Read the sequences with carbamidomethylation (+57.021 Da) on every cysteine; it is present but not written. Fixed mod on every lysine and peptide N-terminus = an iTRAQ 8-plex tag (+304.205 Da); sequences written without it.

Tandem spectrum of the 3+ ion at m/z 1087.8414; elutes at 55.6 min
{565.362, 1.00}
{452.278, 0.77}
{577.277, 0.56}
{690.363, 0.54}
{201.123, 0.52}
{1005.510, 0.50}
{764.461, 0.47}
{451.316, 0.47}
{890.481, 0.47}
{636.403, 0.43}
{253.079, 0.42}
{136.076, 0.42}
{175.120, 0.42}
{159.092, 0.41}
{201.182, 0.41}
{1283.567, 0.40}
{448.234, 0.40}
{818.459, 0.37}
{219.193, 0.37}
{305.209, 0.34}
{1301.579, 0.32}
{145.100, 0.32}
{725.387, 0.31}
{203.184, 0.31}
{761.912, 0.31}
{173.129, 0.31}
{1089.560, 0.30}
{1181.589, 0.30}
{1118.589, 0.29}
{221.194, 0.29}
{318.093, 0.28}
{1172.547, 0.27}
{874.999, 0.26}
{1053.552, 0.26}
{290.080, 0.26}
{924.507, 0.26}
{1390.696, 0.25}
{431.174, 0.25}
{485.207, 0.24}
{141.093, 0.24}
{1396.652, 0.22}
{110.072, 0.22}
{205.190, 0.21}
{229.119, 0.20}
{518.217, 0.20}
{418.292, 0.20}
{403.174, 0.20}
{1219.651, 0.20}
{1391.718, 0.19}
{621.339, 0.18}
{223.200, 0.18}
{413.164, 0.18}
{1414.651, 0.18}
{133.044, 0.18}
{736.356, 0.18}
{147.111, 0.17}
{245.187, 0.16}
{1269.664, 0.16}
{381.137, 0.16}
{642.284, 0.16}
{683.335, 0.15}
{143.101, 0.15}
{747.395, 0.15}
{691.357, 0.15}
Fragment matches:
  175.120 y1 +R
  448.234 y3 +CL
  577.277 y4 +E
  690.363 y5 +I
  890.481 y7 +SI
  1005.510 y8 +D
  1118.589 y9 +L
  1219.651 y10 +T
  1390.696 y12 +GN
  452.278 b1 +F
  565.362 b2 +I
  636.403 b3 +A
  764.461 b4 +Q
  924.507 b5 +C
  1053.552 b6 +E
  1181.589 b7 +Q
  133.044 C(cam) immonium
Peptide call: FIAQCEQNSACEEGNTLDSIIECLR
Posterior probability: 99%
Theoretical neutral mass: 3260.5055 Da | Precursor error: -0.9 ppm | From protein: Caspase 3 (C7M84_000277, A0A423TWZ3) | Location: 212-236 | Protein's organism: Penaeus vannamei | Neutral mass: 3260.502 Da

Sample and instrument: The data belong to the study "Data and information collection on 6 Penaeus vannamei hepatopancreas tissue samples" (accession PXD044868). The biological source of the sample is Penaeus vannamei. Sample conditions: material: hepatopancreas; treatment: white spot syndrome virus infection; time: 12 h post infection. For digestion, trypsin was used. Instrument for these spectra: Q Exactive HF.